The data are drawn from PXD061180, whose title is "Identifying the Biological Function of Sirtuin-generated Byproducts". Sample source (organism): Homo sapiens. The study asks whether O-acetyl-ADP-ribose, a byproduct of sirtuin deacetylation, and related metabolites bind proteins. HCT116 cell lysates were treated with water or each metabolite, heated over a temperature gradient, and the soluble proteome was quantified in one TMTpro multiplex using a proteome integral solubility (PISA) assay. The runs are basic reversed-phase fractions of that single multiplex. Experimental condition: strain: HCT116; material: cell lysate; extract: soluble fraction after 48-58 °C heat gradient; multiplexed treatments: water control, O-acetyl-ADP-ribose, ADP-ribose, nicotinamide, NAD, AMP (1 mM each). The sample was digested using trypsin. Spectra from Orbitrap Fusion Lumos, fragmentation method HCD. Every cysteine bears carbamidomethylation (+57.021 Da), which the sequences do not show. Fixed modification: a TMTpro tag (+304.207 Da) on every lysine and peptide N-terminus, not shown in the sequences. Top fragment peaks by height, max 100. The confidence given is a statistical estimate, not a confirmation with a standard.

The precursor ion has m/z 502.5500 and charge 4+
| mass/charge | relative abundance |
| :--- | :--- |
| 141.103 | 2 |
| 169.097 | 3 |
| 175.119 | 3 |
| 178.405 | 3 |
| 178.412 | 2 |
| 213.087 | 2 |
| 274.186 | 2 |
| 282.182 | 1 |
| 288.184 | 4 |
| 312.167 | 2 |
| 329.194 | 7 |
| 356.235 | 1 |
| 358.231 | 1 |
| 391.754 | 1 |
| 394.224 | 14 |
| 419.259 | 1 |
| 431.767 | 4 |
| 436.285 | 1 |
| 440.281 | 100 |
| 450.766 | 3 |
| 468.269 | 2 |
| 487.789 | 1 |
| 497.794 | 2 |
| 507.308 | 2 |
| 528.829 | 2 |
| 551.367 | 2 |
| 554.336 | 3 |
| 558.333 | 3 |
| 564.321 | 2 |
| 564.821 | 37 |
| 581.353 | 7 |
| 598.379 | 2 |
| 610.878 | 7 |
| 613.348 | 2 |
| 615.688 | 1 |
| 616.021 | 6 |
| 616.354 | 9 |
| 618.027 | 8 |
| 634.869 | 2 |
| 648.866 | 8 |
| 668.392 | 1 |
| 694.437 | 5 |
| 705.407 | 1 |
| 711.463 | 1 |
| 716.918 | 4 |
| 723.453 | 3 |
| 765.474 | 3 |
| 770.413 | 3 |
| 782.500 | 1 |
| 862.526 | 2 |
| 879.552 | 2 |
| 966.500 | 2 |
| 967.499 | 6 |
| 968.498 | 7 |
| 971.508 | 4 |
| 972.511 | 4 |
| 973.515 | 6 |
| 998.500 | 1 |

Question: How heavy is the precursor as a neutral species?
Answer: It comes to 2006.171 Da, via (m/z − 1.00728) × 4.

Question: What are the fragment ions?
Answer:
m/z 175.119: y1
m/z 329.194: y3
m/z 598.379: y5
m/z 711.463: y6
m/z 356.235: y6²⁺
m/z 782.500: y7
m/z 391.754: y7²⁺
m/z 879.552: y8
m/z 440.281: y8²⁺
m/z 497.794: y9²⁺
m/z 554.336: y10²⁺
m/z 610.878: y11²⁺
m/z 668.392: y12²⁺
m/z 716.918: y13²⁺
m/z 419.259: b1
m/z 288.184: b2²⁺
m/z 394.224: b4²⁺
m/z 450.766: b5²⁺
m/z 507.308: b6²⁺
m/z 564.821: b7²⁺
m/z 613.348: b8²⁺
m/z 648.866: b9²⁺
m/z 705.407: b10²⁺
m/z 312.167: y3-NH3
m/z 468.269: y4-NH3
m/z 581.353: y5-NH3
m/z 694.437: y6-NH3
m/z 765.474: y7-NH3
m/z 862.526: y8-NH3
m/z 431.767: y8-NH3²⁺
m/z 558.333: b2-NH3
m/z 770.413: b4-NH3
m/z 141.103: internal-PA-CO
m/z 169.097: internal-PA
m/z 213.087: internal-PD
m/z 282.182: internal-PAI
m/z 551.367: internal-PAILR

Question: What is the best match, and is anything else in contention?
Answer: NRPDIIDPAILRPGR
ID confidence: firm

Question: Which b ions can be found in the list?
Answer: b1, b2, b4, b5, b6, b7, b8, b9 and b10.